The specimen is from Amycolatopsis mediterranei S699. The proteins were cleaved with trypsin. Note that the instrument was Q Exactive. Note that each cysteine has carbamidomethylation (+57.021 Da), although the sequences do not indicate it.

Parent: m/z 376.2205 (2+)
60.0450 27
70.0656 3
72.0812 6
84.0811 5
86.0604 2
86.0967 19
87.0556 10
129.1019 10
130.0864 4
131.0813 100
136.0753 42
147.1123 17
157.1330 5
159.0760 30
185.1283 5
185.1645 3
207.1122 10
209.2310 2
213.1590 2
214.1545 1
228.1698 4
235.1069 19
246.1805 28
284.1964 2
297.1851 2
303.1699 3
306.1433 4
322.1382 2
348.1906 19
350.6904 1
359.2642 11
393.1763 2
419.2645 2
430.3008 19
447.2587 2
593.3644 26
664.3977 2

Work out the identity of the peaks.
y1 at 147.11, y2 at 246.18, y3 at 359.26, y4 at 430.30, y5 at 593.36, y5++ at 297.19, y6 at 664.40, b2 at 159.08, b3 at 322.14, b4 at 393.18, y1-H2O at 129.10, y1-NH3 at 130.09, y2-H2O at 228.17, a1 at 60.05, a2 at 131.08, int. AI-CO at 157.13, int. AI at 185.13, int. IV-CO at 185.16, int. AY-CO at 207.11, int. IV at 213.16, int. AY at 235.11, int. AIV at 284.20, int. AYA at 306.14, int. YAI at 348.19, int. YAIV at 447.26, imm(V) at 72.08, imm(K-NH3) at 84.08, imm(L/I) at 86.10, imm(Y) at 136.08

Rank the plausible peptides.
SAYAIVK
Conf.: 99%

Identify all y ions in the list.
y1, y2, y3, y4, y5 and y6.

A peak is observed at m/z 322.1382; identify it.
The ion b3 gives the peak at m/z 322.1382; it corresponds to the first 3 residues (SAY), charge 1+.

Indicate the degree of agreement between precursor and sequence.
The m/z calculates to 376.2211, so the error is -1.5 ppm.

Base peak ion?
m/z 131.0813 = a2; the first 2 residues (SA), charge 1+, minus CO.